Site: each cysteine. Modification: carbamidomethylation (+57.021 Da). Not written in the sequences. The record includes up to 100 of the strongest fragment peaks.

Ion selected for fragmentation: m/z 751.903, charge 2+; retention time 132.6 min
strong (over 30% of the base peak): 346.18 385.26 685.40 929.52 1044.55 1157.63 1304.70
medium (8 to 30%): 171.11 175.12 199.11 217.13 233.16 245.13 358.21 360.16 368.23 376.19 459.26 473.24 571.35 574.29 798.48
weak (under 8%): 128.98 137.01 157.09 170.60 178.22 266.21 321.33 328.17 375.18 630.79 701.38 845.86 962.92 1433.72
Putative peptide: TPFIDMINSVPLR
Confidence: 0.99
Mods: none
Molecular formula: C68H111N17O19S
Theoretical neutral mass: 1501.7963 Da
Matched intensity: 89%
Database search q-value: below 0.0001
Protein match: Non-lysosomal glucosylceramidase (GBA2, Q9HCG7)
Protein positions: 135-147
Taxon: Homo sapiens
Order not shown by the fragments: S9-V10, P11-L12
Annotation: 171.11 = a2; 175.12 = y1; 199.11 = b2; 217.13 = int PF-CO; 245.13 = int PF; 328.17 = b3-H2O; 346.18 = b3; 358.21 = int PFI; 360.16 = int IDM; 368.23 = y3-NH3; 376.19 = int FID; 385.26 = y3; 459.26 = b4; 473.24 = int PFID; 571.35 = y5; 574.29 = b5; 685.40 = y6; 701.38 = y12++; 798.48 = y7; 929.52 = y8; 1044.55 = y9; 1157.63 = y10; 1304.70 = y11

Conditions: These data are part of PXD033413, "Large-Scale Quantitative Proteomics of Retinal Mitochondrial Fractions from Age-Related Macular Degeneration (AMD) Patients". The sample comes from Homo sapiens. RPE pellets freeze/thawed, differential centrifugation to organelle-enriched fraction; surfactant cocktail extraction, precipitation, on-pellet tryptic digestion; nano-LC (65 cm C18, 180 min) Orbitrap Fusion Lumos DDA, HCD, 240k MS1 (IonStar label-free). The proteins were cleaved with trypsin. Instrument of acquisition: Orbitrap Fusion Lumos.